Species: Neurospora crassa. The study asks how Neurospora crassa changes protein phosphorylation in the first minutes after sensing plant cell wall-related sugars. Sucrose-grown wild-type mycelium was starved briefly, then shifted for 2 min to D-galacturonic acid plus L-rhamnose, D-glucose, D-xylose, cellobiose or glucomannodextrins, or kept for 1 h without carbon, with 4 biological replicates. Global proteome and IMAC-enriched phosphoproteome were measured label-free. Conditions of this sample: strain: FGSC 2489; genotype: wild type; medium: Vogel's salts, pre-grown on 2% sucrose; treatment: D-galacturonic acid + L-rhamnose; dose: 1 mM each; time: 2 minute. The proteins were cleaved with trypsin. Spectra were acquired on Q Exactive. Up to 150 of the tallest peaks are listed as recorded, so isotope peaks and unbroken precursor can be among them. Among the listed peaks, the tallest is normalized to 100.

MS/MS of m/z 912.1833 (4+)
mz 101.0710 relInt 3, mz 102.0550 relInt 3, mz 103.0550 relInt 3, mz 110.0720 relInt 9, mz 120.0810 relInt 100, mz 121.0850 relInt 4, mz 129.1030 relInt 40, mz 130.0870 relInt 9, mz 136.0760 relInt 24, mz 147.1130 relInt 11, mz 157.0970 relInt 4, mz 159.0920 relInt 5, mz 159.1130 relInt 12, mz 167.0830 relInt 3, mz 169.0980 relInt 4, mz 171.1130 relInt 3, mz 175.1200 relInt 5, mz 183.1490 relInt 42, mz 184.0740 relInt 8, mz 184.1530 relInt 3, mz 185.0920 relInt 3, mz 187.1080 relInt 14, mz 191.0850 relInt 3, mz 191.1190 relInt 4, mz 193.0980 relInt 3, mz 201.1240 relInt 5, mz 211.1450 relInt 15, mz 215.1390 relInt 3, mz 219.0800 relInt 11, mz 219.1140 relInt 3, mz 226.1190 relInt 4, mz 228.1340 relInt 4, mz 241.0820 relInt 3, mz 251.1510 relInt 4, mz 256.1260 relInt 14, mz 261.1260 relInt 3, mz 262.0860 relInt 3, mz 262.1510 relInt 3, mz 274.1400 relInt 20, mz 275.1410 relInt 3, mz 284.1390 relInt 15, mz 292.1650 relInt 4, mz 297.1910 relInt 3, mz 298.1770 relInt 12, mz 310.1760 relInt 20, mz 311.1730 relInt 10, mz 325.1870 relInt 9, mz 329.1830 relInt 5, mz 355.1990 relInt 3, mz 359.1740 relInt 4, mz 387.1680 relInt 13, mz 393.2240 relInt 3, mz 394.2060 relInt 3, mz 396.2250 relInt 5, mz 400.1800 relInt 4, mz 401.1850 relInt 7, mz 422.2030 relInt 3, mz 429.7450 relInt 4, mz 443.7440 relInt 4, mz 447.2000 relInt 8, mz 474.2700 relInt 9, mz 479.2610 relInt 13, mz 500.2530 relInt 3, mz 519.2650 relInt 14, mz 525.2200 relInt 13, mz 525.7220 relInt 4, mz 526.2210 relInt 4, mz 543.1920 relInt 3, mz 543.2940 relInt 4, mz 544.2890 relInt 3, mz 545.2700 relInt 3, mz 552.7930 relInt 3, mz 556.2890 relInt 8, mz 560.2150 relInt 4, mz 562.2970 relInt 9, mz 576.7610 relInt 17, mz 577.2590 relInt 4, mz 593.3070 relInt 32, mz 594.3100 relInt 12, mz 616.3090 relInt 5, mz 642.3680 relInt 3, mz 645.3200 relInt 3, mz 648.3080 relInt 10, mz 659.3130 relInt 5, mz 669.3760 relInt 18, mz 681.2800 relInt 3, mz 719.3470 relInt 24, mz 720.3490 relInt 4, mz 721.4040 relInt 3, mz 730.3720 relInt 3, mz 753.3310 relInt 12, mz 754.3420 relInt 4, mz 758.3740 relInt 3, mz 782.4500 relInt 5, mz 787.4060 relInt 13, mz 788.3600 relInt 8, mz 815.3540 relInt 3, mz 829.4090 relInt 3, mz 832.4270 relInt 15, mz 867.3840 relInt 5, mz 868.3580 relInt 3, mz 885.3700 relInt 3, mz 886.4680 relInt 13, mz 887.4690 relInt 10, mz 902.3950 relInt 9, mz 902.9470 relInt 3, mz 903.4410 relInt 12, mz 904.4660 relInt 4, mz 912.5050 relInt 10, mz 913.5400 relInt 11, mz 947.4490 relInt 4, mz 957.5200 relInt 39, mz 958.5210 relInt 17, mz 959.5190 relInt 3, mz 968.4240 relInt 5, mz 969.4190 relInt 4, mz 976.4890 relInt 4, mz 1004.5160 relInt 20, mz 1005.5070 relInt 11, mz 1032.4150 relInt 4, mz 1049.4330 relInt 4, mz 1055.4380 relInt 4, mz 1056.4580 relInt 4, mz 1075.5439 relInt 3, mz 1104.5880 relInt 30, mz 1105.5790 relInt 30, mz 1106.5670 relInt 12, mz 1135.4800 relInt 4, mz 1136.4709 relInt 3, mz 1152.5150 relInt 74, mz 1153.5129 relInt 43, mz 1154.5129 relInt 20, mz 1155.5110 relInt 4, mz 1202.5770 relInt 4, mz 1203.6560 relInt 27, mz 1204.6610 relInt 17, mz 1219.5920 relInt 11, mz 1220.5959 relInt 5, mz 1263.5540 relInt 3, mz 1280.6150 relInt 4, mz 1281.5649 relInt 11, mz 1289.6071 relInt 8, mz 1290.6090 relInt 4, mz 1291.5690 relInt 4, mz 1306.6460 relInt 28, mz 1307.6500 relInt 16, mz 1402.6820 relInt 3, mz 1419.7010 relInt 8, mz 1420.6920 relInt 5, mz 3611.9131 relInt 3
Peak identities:
| m/z | ion |
|---|---|
| 147.11 | y1 +K |
| 310.18 | y2 +Y |
| 593.31 | y4 +PW |
| 753.33 | y5 +C(+57.02) |
| 867.38 | y6 +N |
| 968.42 | y7 +T |
| 1152.52 | y9 +PS |
| 576.76 | y9^2+ |
| 1281.56 | y10 +E |
| 562.30 | b5 |
| 787.41 | b8 +PAG |
| 394.21 | b8^2+ |
| 886.47 | b9 +V |
| 443.74 | b9^2+ |
| 957.52 | b10 +A |
| 479.26 | b10^2+ |
| 1104.59 | b11 +F |
| 552.79 | b11^2+ |
| 1203.66 | b12 +V |
| 129.10 | y1-H2O |
| 130.09 | y1-NH3 |
| 292.17 | y2-H2O |
| 1135.48 | y9-NH3 |
| 1263.55 | y10-H2O |
| 211.15 | b2-NH3 |
| 544.29 | b5-H2O |
| 545.27 | b5-NH3 |
| 157.10 | internal-VG |
| 167.08 | internal-PS-H2O |
| 169.10 | internal-PA |
| 171.11 | internal-VA |
| 185.09 | internal-PS |
| 191.12 | internal-AF-CO |
| 201.12 | internal-IS |
| 219.11 | internal-AF |
| 226.12 | internal-PAG |
| 228.13 | internal-AGV |
| 261.13 | internal-M(+15.99)L |
| 262.09 | internal-NM(+15.99) |
| 284.14 | internal-PW |
| 298.18 | internal-PIS |
| 325.19 | internal-PAGV |
| 355.20 | internal-PISG |
| 396.23 | internal-PAGVA |
| 400.18 | internal-PSTN |
| 447.20 | internal-PWY |
| 543.29 | internal-PAGVAF |
| 560.22 | internal-PSTNC(+57.02) |
| 616.31 | internal-PISGFN |
| 102.06 | imm E |
| 120.08 | imm F |
| 136.08 | imm Y |
| 159.09 | imm W |
| 121.09 | imm F 13C |
| 577.26 | y9^2+ 13C |
| 594.31 | y4 13C |
| 887.47 | b9 13C |
| 958.52 | b10 13C |
| 959.52 | b10 13C2 |
| 969.42 | y7 13C |
| 1153.51 | y9 13C |
| 1154.51 | y9 13C2 |
| 1155.51 | y9 13C3 |
| 1204.66 | b12 13C |
Likeliest peptide: KVGYNPAGVAFVPISGFNGDNM(+15.99)LEPSTNC(+57.02)PWYK, good
Molecular formula: C165H241N41O49S2; Monoisotopic mass: 3644.7068 Da; Error: -0.7 ppm; Intensity explained: 55%